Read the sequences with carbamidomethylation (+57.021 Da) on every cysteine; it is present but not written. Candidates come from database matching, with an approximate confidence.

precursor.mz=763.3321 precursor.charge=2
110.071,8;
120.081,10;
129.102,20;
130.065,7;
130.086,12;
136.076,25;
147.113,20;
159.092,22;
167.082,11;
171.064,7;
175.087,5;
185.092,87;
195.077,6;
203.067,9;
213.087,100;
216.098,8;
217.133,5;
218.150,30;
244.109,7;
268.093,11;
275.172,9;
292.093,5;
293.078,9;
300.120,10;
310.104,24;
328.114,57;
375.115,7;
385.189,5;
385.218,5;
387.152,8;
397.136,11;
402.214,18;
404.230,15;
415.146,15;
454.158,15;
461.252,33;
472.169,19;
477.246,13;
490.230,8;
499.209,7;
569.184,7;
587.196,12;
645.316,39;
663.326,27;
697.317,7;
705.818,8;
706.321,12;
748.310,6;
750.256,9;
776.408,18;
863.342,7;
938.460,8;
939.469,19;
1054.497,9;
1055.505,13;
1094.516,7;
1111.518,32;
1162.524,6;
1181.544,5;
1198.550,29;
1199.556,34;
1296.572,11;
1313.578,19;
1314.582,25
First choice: DPDSGDYLW(ox)GWAK - medium; else DPDSGDYLWGW(ox)AK - very low
The peaks do not settle the modification site.
Peak assignments (top candidate):
110.071,8 <none>;
120.081,10 <none>;
129.102,20 <y1-H2O>;
130.065,7 <none>;
130.086,12 <y1-NH3>;
136.076,25 <Imm-Y>;
147.113,20 <y1>;
159.092,22 <Imm-W>;
167.082,11 <none>;
171.064,7 <none>;
175.087,5 <none>;
185.092,87 <a2>;
195.077,6 <b2-H2O>;
203.067,9 <internal-DS>;
213.087,100 <b2>;
216.098,8 <none>;
217.133,5 <none>;
218.150,30 <y2>;
244.109,7 <internal-GW>;
268.093,11 <none>;
275.172,9 <none>;
292.093,5 <none>;
293.078,9 <none>;
300.120,10 <a3>;
310.104,24 <b3-H2O>;
328.114,57 <b3>;
375.115,7 <internal-DSGD>;
385.189,5 <none>;
385.218,5 <none>;
387.152,8 <a4>;
397.136,11 <b4-H2O>;
402.214,18 <none>;
404.230,15 <y3>;
415.146,15 <b4>;
454.158,15 <b5-H2O>;
461.252,33 <y4>;
472.169,19 <b5>;
477.246,13 <none>;
490.230,8 <none>;
499.209,7 <none>;
569.184,7 <b6-H2O>;
587.196,12 <b6>;
645.316,39 <none>;
663.326,27 <y5>;
697.317,7 <none>;
705.818,8 <y12(2+)>;
706.321,12 <y12(2+) 13C>;
748.310,6 <none>;
750.256,9 <b7>;
776.408,18 <y6>;
863.342,7 <b8>;
938.460,8 <none>;
939.469,19 <y7>;
1054.497,9 <y8>;
1055.505,13 <none>;
1094.516,7 <none>;
1111.518,32 <y9>;
1162.524,6 <none>;
1181.544,5 <none>;
1198.550,29 <y10>;
1199.556,34 <y10 13C>;
1296.572,11 <none>;
1313.578,19 <y11>;
1314.582,25 <y11 13C>

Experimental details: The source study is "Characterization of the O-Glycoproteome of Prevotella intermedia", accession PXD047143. organism=Prevotella intermedia ATCC 25611 = DSM 20706. Conditions of this sample: strain: ATCC 25611. The protease here was trypsin. Analysis was carried out on Orbitrap Fusion Lumos.